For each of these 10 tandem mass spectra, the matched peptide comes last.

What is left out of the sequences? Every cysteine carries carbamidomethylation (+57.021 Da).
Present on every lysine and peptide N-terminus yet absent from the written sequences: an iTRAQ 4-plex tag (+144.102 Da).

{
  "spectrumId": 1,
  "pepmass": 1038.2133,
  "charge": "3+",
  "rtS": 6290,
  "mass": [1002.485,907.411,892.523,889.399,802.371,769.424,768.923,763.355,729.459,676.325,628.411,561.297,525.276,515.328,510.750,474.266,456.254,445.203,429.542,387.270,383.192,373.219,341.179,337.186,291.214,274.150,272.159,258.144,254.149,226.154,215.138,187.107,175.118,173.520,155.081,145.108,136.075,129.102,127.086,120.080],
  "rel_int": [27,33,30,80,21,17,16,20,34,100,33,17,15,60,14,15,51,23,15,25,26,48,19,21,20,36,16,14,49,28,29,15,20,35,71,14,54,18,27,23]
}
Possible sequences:
  EVTSDSGSIVVSGLTPGVEYVYTIQVLR - 99%
Matched intensity: 81%
Cleavages seen: 14 of 27
Order taken from the database: G7-S8, I9-T15, P16-V21, V26-L27
Peak labels:
127.086 → int(PG-CO)
136.075 → immonium Y
145.108 → tag ion
155.081 → int(PG)
175.118 → y_1
187.107 → int(VS)
215.138 → int(LT)
254.149 → int(PGV)
258.144 → int(GSI)
272.159 → int(GLT)
274.150 → b_1
373.219 → b_2
383.192 → int(PGVE)
387.270 → y_3
456.254 → b_3-H2O
474.266 → b_3
515.328 → y_4
561.297 → b_4
628.411 → y_5
676.325 → b_5
729.459 → y_6
763.355 → b_6
768.923 → y_13(2+)
769.424 → y_13(2+) iso1
802.371 → b_7-H2O
889.399 → b_8-H2O
892.523 → y_7
907.411 → b_8
1002.485 → b_9-H2O

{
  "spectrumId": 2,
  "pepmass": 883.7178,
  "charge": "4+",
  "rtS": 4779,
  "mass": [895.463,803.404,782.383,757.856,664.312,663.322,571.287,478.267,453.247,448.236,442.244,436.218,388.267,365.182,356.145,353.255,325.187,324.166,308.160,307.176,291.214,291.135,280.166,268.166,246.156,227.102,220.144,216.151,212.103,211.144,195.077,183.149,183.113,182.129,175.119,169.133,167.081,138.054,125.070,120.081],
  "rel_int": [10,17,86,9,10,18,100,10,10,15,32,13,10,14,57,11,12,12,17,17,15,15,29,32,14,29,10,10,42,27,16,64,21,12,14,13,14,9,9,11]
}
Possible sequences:
  APEEPNIQVNPLGIPVNSKEPEEVATCVGR - 90%
Matched intensity: 45%
Cleavages seen: 8 of 29
Order taken from the database: P2-E3, P5-N6, Q8-N17, S18-V24, A25-G29
Peak labels:
175.119 → y_1
216.151 → b_1
268.166 → int(PLG)
325.187 → int(PNI)
356.145 → int(PEE)
442.244 → b_3
453.247 → int(PNIQ)
571.287 → b_4
663.322 → y_6
782.383 → b_6
803.404 → y_13(2+)
895.463 → b_7

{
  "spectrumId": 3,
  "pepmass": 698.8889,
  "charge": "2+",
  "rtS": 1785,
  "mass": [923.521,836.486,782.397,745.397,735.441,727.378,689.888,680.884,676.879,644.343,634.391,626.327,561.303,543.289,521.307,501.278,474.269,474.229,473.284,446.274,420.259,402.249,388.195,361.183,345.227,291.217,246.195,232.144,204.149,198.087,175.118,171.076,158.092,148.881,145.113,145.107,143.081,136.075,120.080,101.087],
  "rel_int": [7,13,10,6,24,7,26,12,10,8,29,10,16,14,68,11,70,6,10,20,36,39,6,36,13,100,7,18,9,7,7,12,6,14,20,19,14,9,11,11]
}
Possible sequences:
  SLESTTLTEK - 99%
Matched intensity: 66%
Cleavages seen: 9 of 9
Order taken from the database: none
Peak labels:
204.149 → a_1
232.144 → b_1
291.217 → y_1
345.227 → b_2
402.249 → y_2-H2O
420.259 → y_2
446.274 → a_3
474.269 → b_3
521.307 → y_3
543.289 → b_4-H2O
561.303 → b_4
634.391 → y_4
644.343 → b_5-H2O
689.888 → parent-H2O(2+)
735.441 → y_5
836.486 → y_6
923.521 → y_7

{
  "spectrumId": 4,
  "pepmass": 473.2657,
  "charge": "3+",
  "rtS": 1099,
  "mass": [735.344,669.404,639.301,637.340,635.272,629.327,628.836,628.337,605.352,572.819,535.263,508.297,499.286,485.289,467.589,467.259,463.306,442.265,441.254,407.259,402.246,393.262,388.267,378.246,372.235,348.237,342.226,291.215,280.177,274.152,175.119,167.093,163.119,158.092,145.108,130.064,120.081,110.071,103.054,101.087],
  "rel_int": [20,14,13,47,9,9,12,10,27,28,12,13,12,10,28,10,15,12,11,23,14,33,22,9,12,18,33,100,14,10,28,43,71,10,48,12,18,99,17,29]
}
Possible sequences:
  EFNAEVHRK - 99%
Matched intensity: 44%
Cleavages seen: 5 of 8
Order taken from the database: A4-E5, V6-R8
Peak labels:
110.071 → immonium H
120.081 → immonium F
145.108 → tag ion
274.152 → b_1
291.215 → y_1
342.226 → y_4(2+)
442.265 → y_6(2+)
467.259 → parent-H2O(3+)
467.589 → parent-NH3(3+)
499.286 → y_7(2+)
535.263 → b_3
572.819 → y_8(2+)
735.344 → b_5

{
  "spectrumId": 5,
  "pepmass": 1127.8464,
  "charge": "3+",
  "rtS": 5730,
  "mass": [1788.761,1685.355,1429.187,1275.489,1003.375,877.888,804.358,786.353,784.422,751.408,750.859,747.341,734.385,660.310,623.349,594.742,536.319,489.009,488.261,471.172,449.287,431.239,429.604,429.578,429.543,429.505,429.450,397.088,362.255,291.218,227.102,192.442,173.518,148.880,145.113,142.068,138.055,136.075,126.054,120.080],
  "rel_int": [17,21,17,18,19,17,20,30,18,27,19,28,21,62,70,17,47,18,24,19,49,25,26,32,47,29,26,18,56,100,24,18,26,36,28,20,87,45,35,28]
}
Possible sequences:
  GTGAGGDSGPEEDYLSLGAEACNFMQSSSAK - 90%
Matched intensity: 53%
Cleavages seen: 11 of 30
Order taken from the database: G1-A4, G6-D7, P10-M25
Peak labels:
120.080 → immonium F
136.075 → immonium Y
227.102 → int(PE)
291.218 → y_1
362.255 → y_2
431.239 → b_4
449.287 → y_3
471.172 → int(PEED)
488.261 → b_5
536.319 → y_4
623.349 → y_5
660.310 → b_7
734.385 → y_6-NH3
747.341 → b_8
751.408 → y_6
786.353 → b_9-H2O
804.358 → b_9

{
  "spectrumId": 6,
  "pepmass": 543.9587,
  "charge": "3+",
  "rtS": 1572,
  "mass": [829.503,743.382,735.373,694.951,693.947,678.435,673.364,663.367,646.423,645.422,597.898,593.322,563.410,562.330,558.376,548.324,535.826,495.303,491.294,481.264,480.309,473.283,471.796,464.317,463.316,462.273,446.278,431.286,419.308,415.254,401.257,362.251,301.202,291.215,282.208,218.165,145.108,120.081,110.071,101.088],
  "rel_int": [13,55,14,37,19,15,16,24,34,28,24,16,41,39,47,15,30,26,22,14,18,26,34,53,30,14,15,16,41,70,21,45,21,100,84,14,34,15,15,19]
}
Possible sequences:
  CTEGFNVDKK - 99%
Matched intensity: 28%
Cleavages seen: 6 of 9
Order taken from the database: T2-E3, G4-F5, N6-V7
Peak labels:
120.081 → immonium F
145.108 → tag ion
282.208 → y_2(2+)
291.215 → y_1
446.278 → y_5(2+)
548.324 → y_7(2+)
563.410 → y_2
663.367 → y_9(2+)
678.435 → y_3

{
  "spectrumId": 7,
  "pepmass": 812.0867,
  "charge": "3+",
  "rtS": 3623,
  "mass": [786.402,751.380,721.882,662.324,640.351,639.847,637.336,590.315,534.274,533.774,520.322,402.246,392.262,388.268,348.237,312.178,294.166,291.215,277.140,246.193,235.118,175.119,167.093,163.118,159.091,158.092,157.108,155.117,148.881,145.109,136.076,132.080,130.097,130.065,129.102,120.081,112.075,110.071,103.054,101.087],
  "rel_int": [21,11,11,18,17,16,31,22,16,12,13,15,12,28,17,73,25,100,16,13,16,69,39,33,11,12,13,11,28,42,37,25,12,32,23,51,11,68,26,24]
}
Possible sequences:
  EGAIHREELVYELNPLDHR - 90%
Matched intensity: 43%
Cleavages seen: 7 of 18
Order taken from the database: E1-E8, Y11-L13, P15-D17
Peak labels:
110.071 → immonium H
136.076 → immonium Y
145.109 → tag ion
157.108 → y_1-H2O
158.092 → y_1-NH3
175.119 → y_1
294.166 → y_2-H2O
312.178 → y_2
533.774 → b_8(2+)
534.274 → b_8(2+) iso1
590.315 → b_9(2+)
637.336 → y_5
639.847 → b_10(2+)
640.351 → b_10(2+) iso1
751.380 → y_6

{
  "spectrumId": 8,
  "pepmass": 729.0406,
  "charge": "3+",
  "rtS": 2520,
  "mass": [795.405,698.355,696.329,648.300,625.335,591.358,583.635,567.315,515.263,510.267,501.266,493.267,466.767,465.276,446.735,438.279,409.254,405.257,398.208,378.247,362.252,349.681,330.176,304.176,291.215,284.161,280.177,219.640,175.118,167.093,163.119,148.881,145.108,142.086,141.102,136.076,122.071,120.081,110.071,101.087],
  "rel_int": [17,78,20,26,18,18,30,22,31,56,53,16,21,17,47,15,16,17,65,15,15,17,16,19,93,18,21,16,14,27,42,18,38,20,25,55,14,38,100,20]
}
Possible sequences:
  RHEMPPHIYAIADTAYR - 99%
Matched intensity: 49%
Cleavages seen: 9 of 16
Order taken from the database: R1-H2, I8-I11, A12-D13, T14-Y16
Peak labels:
110.071 → immonium H
136.076 → immonium Y
145.108 → tag ion
175.118 → y_1
219.640 → b_2(2+)
284.161 → b_3(2+)
349.681 → b_4(2+)
398.208 → b_5(2+)
446.735 → b_6(2+)
510.267 → y_4
515.263 → b_7(2+)
567.315 → b_3
696.329 → y_6
698.355 → b_4
795.405 → b_5

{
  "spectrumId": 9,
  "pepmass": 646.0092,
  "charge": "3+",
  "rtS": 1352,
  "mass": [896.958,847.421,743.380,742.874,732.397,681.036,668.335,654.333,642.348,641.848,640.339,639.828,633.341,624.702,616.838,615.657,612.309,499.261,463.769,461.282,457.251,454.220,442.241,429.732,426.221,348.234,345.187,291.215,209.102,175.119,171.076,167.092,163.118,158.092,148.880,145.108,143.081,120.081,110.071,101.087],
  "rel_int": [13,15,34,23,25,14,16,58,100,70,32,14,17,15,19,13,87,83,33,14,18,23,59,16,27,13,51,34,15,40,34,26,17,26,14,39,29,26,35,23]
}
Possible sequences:
  VAHSDKPGSTSTASFR - 90%
Matched intensity: 42%
Cleavages seen: 5 of 15
Order taken from the database: V1-H3, S4-D5, P7-T10, S11-F15
Peak labels:
110.071 → immonium H
120.081 → immonium F
145.108 → tag ion
158.092 → y_1-NH3
175.119 → y_1
463.769 → b_6(2+)
640.339 → parent-NH3(3+)
641.848 → y_11(2+)
642.348 → y_11(2+) iso1
654.333 → b_5
668.335 → y_6
742.874 → y_13(2+)
743.380 → y_13(2+) iso1

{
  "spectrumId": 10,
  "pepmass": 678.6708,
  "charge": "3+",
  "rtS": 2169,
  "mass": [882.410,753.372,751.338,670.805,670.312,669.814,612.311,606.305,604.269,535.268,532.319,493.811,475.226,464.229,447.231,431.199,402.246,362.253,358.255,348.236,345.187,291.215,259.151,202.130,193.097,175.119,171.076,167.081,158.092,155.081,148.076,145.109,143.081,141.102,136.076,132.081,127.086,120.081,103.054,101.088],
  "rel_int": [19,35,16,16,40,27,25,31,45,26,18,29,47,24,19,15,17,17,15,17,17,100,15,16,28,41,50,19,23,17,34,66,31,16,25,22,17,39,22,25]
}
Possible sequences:
  NSEEFAAAMSRYELK - 90%
Matched intensity: 39%
Cleavages seen: 6 of 14
Order taken from the database: S2-E3, A6-R11, Y12-L14
Peak labels:
120.081 → immonium F
136.076 → immonium Y
145.109 → tag ion
259.151 → b_1
291.215 → y_1
447.231 → a_3
475.226 → b_3
604.269 → b_4
669.814 → b_11(2+)
670.312 → b_11(2+) iso1
751.338 → b_5

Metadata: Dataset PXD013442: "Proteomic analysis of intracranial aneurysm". Sample: Homo sapiens. Recorded for this sample: material: brain vessel tissue; groups in itraq mix: control and three intracranial aneurysm subgroups (pooled). The peptides result from digestion with trypsin. Instrument used: LTQ Orbitrap. Fragmentation used: HCD.